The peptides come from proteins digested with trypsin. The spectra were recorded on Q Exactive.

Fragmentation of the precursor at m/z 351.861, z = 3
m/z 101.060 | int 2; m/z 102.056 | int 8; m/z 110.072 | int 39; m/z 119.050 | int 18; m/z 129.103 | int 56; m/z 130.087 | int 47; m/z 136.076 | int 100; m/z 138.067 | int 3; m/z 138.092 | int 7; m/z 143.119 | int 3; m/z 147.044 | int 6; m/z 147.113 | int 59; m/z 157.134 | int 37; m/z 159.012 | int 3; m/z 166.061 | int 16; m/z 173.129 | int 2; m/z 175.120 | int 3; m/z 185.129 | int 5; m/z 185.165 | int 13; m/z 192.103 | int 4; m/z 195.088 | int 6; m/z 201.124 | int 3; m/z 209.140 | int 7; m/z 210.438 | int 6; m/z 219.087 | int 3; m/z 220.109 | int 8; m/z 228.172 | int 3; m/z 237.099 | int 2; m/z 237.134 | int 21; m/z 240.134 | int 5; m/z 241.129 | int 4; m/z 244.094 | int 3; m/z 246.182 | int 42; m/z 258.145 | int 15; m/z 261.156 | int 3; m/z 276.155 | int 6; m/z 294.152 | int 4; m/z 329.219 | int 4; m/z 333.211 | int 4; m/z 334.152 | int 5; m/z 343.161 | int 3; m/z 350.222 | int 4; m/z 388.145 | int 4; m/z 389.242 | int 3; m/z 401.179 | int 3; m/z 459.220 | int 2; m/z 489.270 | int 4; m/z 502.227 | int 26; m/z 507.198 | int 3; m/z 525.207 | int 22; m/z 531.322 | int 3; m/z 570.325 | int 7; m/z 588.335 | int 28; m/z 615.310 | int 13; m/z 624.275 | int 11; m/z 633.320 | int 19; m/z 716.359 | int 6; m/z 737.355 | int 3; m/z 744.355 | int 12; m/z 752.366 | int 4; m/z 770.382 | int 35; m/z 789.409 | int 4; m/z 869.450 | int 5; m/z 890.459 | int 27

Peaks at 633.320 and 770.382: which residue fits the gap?
It works out to 137.062, which fits histidine (H) (residue mass 137.059).

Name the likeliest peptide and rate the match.
ALVHGTNDVK (firm)

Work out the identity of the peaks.
| m/z | ion |
|---|---|
| 147.11 | y_1 |
| 129.10 | y_1-H2O |
| 130.09 | y_1-NH3 |
| 246.18 | y_2 |
| 110.07 | imm(H) |
| 157.13 | a_2 |
| 770.38 | y_7 |
| 633.32 | y_6 |
| 615.31 | y_6-H2O |
| 185.13 | b_2 |
| 869.45 | y_8 |
| 350.22 | int(LVH) |
| 388.15 | int(GTND) |
| 752.37 | y_7-H2O |
| 228.17 | y_2-H2O |

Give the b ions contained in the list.
b2.